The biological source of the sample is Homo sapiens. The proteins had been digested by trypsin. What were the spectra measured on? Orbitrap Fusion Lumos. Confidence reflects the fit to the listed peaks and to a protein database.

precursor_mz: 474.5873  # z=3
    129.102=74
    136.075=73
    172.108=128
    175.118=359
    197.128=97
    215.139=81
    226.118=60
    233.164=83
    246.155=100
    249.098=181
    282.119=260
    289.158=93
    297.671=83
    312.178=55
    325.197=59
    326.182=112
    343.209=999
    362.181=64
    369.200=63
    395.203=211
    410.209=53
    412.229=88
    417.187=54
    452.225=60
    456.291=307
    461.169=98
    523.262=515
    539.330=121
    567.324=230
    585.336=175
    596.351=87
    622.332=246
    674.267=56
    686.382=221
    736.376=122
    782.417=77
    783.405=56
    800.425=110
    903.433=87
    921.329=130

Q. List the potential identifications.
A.
- SGHLQVNTT(+27.99)LPAR: fairly confident

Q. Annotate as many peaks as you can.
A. 175.118 y1, 246.155 y2, 343.209 y3, 172.108 y3(2+), 456.291 y4, 585.336 y5, 686.382 y6, 800.425 y7, 282.119 b3, 395.203 b4, 523.262 b5, 622.332 b6, 736.376 b7, 325.197 y3-H2O, 326.182 y3-NH3, 567.324 y5-H2O, 782.417 y7-H2O, 783.405 y7-NH3, 410.209 b8-H2O(2+)

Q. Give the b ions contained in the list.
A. b3, b4, b5, b6 and b7.

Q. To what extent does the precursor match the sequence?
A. -1.5 ppm, based on a calculated m/z of 474.5880.

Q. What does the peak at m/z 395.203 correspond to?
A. That's b4 at m/z 395.203, in other words the first 4 residues (SGHL), charge 1+.

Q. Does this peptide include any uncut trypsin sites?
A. Missed cleavages: none.